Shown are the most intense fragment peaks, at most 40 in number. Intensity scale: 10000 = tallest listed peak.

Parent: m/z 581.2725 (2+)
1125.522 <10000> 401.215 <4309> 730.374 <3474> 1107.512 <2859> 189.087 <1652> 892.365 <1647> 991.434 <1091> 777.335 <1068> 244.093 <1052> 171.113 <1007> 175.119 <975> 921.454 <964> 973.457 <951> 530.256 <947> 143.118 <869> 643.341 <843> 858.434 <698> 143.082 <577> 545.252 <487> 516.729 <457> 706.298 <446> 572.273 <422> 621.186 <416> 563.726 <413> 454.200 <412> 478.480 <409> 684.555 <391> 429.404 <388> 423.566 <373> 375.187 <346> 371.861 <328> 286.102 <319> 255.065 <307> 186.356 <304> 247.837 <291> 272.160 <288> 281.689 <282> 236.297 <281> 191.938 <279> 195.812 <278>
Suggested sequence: STDQSLEPER
Reliability: firm, 99%
Also possible: n/a
PTMs: none
Formula: C46H76N14O21
Mass error: -0.4 ppm
Share of listed intensity explained: 34%
Cleavages seen: 7 of 9
Source protein: Structural maintenance of chromosomes protein 6 (Smc6, Q924W5)
Precursor neutral mass: 1160.530 Da
Annotation:
m/z 175.119: y1
m/z 189.087: b2
m/z 286.102: b3-H2O
m/z 401.215: y3
m/z 530.256: y4
m/z 572.273: prec-H2O^2+
m/z 643.341: y5
m/z 730.374: y6
m/z 858.434: y7
m/z 973.457: y8

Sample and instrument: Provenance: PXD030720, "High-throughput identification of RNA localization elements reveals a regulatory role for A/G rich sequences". The sample is from Mus musculus. Experimental condition: material: RNA pull-down eluate from differentiated neuronal cell lysate; extract: desthiobiotinylated RNA affinity purification. Proteolysis was carried out with trypsin. The instrument used was Q Exactive HF. Charge deconvolution was applied to those fragments whose charge was readable.